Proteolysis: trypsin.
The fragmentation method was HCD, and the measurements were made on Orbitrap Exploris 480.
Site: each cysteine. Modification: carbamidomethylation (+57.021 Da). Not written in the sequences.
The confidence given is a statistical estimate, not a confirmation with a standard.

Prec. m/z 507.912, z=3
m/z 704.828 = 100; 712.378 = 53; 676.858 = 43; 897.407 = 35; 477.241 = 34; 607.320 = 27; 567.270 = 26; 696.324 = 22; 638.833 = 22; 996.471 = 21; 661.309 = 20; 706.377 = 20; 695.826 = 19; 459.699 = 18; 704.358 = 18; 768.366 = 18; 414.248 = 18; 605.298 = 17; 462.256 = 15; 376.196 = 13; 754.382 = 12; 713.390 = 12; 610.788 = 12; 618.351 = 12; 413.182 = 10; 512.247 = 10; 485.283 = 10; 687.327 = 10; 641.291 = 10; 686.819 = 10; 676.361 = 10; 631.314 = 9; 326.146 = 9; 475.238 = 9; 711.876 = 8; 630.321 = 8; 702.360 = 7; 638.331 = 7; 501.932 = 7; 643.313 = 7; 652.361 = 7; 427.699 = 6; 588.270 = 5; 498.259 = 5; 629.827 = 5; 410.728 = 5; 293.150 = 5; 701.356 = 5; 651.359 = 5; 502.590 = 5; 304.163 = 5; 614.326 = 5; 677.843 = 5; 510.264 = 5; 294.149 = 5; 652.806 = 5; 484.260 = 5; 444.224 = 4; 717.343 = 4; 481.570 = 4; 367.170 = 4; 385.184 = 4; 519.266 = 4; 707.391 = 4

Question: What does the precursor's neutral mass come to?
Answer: 1520.714 Da. Working: subtract the proton mass 1.00728 from the m/z, then multiply by 3.

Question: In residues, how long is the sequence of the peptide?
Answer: It has 13 residues.

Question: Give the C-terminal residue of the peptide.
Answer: R = arginine.

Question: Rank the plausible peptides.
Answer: ISTSHVEYQTSNR
Certainty: high, 99%

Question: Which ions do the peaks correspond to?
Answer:
* 704.83 = y12++
* 897.41 = y7+
* 477.24 = y4+
* 607.32 = b6-H2O+
* 567.27 = y9++
* 696.32 = y12-NH3++
* 996.47 = y8+
* 661.31 = y11++
* 695.83 = y12-H2O++
* 768.37 = y6+
* 605.30 = y5+
* 376.20 = y3+
* 754.38 = b7+
* 610.79 = y10++
* 413.18 = int(STSH)
* 326.15 = int(TSH)
* 588.27 = y5-NH3+
* 304.16 = b6-H2O++
* 294.15 = y5-H2O++
* 652.81 = y11-NH3++

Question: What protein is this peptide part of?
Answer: Elongation factor Tu 2 (tuf2, Q1D776), residues 63 to 75 (not unique: other genes encoding it, 1).

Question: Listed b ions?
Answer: b7.